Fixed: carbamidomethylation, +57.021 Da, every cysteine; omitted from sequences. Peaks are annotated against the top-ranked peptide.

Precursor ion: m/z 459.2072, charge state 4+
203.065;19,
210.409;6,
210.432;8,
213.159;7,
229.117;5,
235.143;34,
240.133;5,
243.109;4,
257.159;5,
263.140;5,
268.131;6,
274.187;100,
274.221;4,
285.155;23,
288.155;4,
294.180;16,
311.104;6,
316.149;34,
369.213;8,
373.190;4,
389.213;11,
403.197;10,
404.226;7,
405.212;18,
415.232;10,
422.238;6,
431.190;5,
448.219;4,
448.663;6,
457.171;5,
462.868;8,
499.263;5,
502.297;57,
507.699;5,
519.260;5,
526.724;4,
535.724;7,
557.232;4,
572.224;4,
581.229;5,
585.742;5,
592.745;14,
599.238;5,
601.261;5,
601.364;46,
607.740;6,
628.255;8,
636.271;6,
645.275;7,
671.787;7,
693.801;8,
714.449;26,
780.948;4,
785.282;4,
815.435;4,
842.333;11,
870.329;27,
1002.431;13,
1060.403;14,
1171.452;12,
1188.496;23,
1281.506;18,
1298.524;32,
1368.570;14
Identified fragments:
  257.16 a3
  268.13 b3-NH3
  285.16 b3
  294.18 y2
  404.23 y3-H2O
  405.21 y3-NH3
  422.24 y3
  431.19 b4-NH3
  448.22 b4
  519.26 y4-NH3
  557.23 y9-H2O 2+
  585.74 y10-H2O 2+
  636.27 y11-H2O 2+
  645.28 y11 2+
  693.80 y12 2+
  842.33 a8
  870.33 b8
  1188.50 y10
  1281.51 b12-NH3
  1298.52 b12
  1368.57 y12-H2O
Top hit: GQVYPTGELSNNNQFK plus a calcium ion in place of two protons (+37.947 Da), site not determined
Posterior probability: 90%
Alternatives: none
Precursor neutral mass: 1832.800 Da

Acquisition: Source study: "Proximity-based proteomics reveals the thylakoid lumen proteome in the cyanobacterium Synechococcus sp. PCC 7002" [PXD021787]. Species in the dataset: Synechococcus sp. and Picosynechococcus sp. PCC 7002. Sample conditions: strain: PCC 7002; material: cells; medium: A+ medium, 37 °C, continuous light; treatment: biotin-phenol 2.5 mM 30 min then H2O2 10 mM 1 min (APEX2 labelling); extract: streptavidin enrichment of biotinylated proteins, on-bead trypsin digest. Proteolysis: trypsin. What were the spectra measured on? Q Exactive HF-X. Where isotope peaks gave a fragment's charge, it was converted to its singly charged m/z.